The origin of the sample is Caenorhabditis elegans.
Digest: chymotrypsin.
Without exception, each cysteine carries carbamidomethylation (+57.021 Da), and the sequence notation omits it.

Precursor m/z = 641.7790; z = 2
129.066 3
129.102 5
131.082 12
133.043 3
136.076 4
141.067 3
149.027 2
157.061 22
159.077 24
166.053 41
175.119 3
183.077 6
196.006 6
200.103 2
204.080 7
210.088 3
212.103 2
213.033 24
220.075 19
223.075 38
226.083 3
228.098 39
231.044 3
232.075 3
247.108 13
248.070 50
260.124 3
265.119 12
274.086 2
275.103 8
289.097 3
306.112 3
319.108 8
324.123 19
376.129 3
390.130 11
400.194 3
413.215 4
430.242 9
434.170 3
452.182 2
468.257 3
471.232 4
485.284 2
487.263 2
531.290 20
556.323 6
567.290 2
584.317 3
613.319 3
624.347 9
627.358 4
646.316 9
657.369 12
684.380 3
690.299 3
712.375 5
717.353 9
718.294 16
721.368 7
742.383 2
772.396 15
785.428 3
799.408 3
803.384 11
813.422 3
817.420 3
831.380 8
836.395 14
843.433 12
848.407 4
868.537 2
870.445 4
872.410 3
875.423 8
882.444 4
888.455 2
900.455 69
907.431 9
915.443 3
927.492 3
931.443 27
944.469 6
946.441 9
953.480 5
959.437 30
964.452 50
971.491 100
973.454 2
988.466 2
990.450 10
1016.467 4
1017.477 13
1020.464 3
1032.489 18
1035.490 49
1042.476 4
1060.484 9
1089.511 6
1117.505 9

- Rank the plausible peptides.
  SCAGADRLQTGM(ox)
Conf.: firm

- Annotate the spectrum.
  166.053,y1
223.075,y2
324.123,y3
452.182,y4
721.368,y6
836.395,y7
907.431,y8
964.452,y9
1035.490,y10
248.070,b2
319.108,b3
376.129,b4
718.294,b7
831.380,b8
959.437,b9
1060.484,b10
1117.505,b11
159.077,y2-CH4SO
260.124,y3-CH4SO
306.112,y3-H2O
434.170,y4-H2O
657.369,y6-CH4SO
772.396,y7-CH4SO
843.433,y8-CH4SO
900.455,y9-CH4SO
946.441,y9-H2O
971.491,y10-CH4SO
1017.477,y10-H2O
1042.476,b10-H2O
220.075,a2
690.299,a7
803.384,a8
931.443,a9
1032.489,a10
1089.511,a11
200.103,int. AGA
289.097,int. CAG
400.194,int. GADR
133.043,immonium C(cam)

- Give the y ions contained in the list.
  y1, y2, y3, y4, y6, y7, y8, y9 and y10.

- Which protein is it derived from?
  Large ribosomal subunit protein uL16 (rpl-10L, Q09533), residues 104 to 115.

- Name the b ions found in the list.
  b2, b3, b4, b7, b8, b9, b10 and b11.